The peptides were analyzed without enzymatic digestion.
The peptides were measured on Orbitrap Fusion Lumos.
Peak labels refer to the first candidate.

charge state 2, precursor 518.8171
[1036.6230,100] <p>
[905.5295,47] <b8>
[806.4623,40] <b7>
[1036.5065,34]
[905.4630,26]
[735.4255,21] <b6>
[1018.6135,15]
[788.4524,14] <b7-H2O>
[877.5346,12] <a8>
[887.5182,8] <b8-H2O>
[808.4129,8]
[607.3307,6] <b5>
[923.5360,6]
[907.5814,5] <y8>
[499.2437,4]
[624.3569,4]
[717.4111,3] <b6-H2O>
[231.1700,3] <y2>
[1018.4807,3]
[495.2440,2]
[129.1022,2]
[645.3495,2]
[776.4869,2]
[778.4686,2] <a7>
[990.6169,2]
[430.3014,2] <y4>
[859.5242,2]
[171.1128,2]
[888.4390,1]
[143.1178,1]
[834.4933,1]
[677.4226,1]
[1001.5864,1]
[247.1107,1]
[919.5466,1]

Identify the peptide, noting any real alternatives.
ELRAHKAVL
P(correct): 99%
Competing matches: n/a

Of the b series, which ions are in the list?
b5, b6, b7 and b8.

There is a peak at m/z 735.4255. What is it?
The m/z 735.4255 peak is b6, meaning the first 6 residues (ELRAHK), charge 1+.

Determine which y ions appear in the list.
y2, y4 and y8.